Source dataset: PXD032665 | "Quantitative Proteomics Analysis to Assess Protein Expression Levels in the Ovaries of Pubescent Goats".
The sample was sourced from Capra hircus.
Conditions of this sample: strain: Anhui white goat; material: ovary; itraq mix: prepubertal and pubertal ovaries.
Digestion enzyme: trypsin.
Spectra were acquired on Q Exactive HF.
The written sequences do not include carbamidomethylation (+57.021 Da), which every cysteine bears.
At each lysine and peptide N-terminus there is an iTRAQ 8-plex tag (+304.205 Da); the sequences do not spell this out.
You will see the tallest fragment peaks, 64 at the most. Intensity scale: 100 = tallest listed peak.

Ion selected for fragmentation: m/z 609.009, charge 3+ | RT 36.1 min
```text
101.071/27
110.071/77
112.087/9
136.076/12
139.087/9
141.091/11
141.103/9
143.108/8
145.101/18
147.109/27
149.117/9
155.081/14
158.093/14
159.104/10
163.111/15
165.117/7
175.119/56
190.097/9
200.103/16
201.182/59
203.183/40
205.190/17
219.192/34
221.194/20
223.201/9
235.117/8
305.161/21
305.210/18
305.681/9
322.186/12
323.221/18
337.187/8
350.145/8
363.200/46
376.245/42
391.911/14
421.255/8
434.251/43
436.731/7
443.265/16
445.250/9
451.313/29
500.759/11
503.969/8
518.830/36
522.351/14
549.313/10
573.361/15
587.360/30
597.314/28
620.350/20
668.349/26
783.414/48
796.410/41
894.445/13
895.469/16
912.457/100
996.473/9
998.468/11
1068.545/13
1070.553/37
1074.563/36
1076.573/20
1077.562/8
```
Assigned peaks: 451.313: y1, 376.245: b1, 305.681: b3^2, 363.200: b4^2, 436.731: b5^2, 500.759: b6^2, 668.349: y8-NH3^2, 101.071: Imm-Q, 110.071: Imm-H, 305.210: tag ion
Best match: APHDFQFVQK
Certainty: 0.70
Observed mass: 1824.005 Da
Probable second peptide in the scan: EYAQVFR [z=2] - 175.119: y1, 322.186: y2, 421.255: y3, 549.313: y4, 597.314: b2, 620.350: y5, 783.414: y6, 796.410: b4, 895.469: b5